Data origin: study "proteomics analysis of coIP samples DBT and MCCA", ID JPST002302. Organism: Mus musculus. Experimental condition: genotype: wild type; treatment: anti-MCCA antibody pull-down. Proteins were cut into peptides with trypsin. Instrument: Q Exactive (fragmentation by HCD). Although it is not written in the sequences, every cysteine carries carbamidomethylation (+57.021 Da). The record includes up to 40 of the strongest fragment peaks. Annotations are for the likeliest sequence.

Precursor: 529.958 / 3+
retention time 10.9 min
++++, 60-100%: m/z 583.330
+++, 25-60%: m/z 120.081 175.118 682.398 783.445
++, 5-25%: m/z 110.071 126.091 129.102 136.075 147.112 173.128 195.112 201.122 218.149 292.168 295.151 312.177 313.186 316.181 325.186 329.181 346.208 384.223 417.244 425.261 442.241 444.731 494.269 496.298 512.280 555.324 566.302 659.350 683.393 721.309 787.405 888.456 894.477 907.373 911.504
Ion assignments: {"imm H": 110.07, "imm F": 120.08, "int. TV-CO": 173.13, "y1": 175.12, "int. TV": 201.12, "y5++": 292.17, "y2-NH3": 295.15, "y2": 312.18, "int. QTV": 329.18, "y3": 425.26, "b8-H2O++": 444.73, "b9-H2O++": 494.27, "y4": 496.30, "b5-H2O": 512.28, "y5-NH3": 566.30, "y5": 583.33, "b6-H2O": 659.35, "y6": 682.40, "y7": 783.45, "b7-H2O": 787.41, "b8-H2O": 888.46, "y8-NH3": 894.48, "y8": 911.50}
Peptide call: [Acetyl]-KKGSSFQTVSALHR (uncertain); else KK[Acetyl]GSSFQTVSALHR (outside chance)
Positional isomers that this scan does not fully resolve.
Precursor neutral mass: 1586.852 Da